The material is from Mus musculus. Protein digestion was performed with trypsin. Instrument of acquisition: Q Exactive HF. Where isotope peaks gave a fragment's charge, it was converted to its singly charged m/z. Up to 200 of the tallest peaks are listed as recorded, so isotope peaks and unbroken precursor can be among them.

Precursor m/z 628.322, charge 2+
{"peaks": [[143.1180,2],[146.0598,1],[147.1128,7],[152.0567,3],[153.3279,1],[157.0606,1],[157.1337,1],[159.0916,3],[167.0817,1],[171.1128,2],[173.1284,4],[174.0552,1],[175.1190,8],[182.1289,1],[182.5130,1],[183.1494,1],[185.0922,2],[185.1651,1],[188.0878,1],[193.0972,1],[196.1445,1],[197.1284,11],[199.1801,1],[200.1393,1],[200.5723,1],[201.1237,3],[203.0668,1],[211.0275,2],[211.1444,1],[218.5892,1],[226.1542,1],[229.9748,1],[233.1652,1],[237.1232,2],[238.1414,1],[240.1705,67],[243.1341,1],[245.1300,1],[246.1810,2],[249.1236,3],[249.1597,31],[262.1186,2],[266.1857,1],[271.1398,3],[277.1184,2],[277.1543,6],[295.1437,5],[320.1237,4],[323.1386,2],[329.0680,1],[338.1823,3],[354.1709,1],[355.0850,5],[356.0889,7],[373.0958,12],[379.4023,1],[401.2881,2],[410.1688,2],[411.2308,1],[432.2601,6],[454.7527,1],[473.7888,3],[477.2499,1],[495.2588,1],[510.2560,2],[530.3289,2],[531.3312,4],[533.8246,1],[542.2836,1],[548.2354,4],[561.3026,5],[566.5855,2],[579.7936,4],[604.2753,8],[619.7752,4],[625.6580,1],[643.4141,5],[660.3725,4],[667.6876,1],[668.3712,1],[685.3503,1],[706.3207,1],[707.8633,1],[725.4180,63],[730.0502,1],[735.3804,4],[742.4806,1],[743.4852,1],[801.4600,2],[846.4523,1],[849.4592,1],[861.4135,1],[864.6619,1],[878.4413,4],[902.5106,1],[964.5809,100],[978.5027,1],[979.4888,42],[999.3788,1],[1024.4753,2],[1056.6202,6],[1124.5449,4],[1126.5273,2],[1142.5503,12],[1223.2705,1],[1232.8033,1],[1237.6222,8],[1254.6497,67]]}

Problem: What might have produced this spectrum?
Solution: LYTW(+31.99)VEWVK, 90%

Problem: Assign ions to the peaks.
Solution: 147.1128 y1 | 159.0916 immonium W | 246.1810 y2 | 249.1597 a2 | 277.1543 b2 | 432.2601 y3 | 548.2354 internal TW(+31.99)VE | 561.3026 y4 | 660.3725 y5 | 861.4135 y6-NH3 | 878.4413 y6 | 979.4888 y7 | 1124.5449 y8-H2O | 1142.5503 y8

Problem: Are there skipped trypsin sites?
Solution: The peptide contains none.